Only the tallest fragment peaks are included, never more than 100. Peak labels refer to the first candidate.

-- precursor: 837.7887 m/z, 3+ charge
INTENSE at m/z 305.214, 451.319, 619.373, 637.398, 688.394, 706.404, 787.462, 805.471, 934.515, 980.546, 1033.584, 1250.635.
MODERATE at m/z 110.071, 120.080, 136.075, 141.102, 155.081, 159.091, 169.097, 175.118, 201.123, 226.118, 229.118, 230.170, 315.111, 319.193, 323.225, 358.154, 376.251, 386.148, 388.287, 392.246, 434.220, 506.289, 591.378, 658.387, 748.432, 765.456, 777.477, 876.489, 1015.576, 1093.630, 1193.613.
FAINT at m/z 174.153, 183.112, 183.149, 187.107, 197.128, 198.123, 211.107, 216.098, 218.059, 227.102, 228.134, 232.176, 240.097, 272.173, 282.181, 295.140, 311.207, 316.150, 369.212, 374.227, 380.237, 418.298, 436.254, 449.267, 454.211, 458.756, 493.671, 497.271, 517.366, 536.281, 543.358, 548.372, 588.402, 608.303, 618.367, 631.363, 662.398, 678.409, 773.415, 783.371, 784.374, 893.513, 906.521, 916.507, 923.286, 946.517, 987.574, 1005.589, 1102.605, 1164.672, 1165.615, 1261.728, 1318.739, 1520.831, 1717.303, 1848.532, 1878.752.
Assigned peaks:
y1 +K(tmtpro) 451.319
y2 +W 637.398
y3 +Q 765.456
y4 +Q 893.513
y5 +S 980.546
y6 +L 1093.630
y7 +A 1164.672
y8 +P 1261.728
y8^2+ 631.363
y9 +G 1318.739
b1 +(tmtpro)-S 392.246
b2 +G 449.267
b3 +G 506.289
b4 +L 619.373
b5 +S 706.404
b6 +V 805.471
b7 +E 934.515
b8 +V 1033.584
b9 +C(cam) 1193.613
b10 +G 1250.635
y3-NH3 748.432
y4-NH3 876.489
b5-H2O 688.394
b6-H2O 787.462
b7-H2O 916.507
b8-H2O 1015.576
a4 591.378
a5 678.409
a6 777.477
a7 906.521
a8 1005.589
a9 1165.615
internal PA-CO 141.102
internal GP 155.081
internal PA 169.097
internal LS-H2O 183.112
internal SV 187.107
internal LS 201.123
internal VE-H2O 211.107
internal SQ 216.098
internal C(cam)G 218.059
internal GPA 226.118
internal GGL 228.134
internal VE 229.118
internal PAL 282.181
internal C(cam)GP 315.111
internal SVE 316.150
internal PALS 369.212
internal C(cam)GPA 386.148
internal PALSQ 497.271
imm W 159.091
cleaved tag 305.214
Proposed peptides:
- (tmtpro)-SGGLSVEVC(cam)GPALSQQWK(tmtpro) (0.99)
Mods: a TMTpro tag on the N-terminus, carbamidomethylation on C9 and a TMTpro tag on K18
Theoretical neutral mass: 2510.3448 Da
Intensity explained: 78%
Bond coverage: 17 of 17
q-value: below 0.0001
From protein: Polypeptide N-acetylgalactosaminyltransferase 2 (Galnt2, Q6PB93)
Position in protein: 546-563
Precursor neutral mass: 2510.344 Da

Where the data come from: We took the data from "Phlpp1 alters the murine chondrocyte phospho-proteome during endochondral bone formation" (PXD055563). Taxon: Mus musculus. The protease here was trypsin. Acquisition was done on Orbitrap Fusion Lumos.